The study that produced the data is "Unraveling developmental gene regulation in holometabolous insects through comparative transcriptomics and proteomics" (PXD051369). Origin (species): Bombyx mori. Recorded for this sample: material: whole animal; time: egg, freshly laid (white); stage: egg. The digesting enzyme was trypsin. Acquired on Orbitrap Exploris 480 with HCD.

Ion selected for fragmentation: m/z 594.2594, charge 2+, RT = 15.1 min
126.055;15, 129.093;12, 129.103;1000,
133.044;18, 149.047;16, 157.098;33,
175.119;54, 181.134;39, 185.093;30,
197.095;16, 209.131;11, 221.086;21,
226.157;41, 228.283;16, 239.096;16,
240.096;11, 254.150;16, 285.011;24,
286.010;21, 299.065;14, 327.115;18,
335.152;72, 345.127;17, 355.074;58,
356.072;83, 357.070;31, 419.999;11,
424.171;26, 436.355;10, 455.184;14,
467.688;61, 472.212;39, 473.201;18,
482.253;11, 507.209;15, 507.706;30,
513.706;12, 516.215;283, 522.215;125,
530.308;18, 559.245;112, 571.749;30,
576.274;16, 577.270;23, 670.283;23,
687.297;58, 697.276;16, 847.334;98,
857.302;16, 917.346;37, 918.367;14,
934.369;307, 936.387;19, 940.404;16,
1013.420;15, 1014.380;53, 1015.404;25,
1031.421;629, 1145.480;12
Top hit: (cam)-VPSC(cam)QSHC(cam)R
Chance of being right: 90%
Next best: none found
Molecular formula: C45H74N18O16S2 | Calculated monoisotopic mass: 1186.4972 Da | Mass error: +6.0 ppm
Ion assignments:
  129.10 a1
  1031.42 y8
  934.37 y7
  516.22 y8^2
  559.25 y4
  847.33 y6
  335.15 y2
  467.69 y7^2
  687.30 y5
  175.12 y1
  226.16 a2
  472.21 y3
  917.35 y7-NH3
  157.10 b1
  507.71 y8-NH3^2
  185.09 int. PS
  424.17 y6^2
  670.28 y5-NH3
  133.04 imm(C(cam))
  327.12 int. PSC(cam)-H2O
  345.13 int. PSC(cam)
  254.15 b2
  697.28 int. PSC(cam)QSH
  1013.42 y8-H2O
  455.18 y3-NH3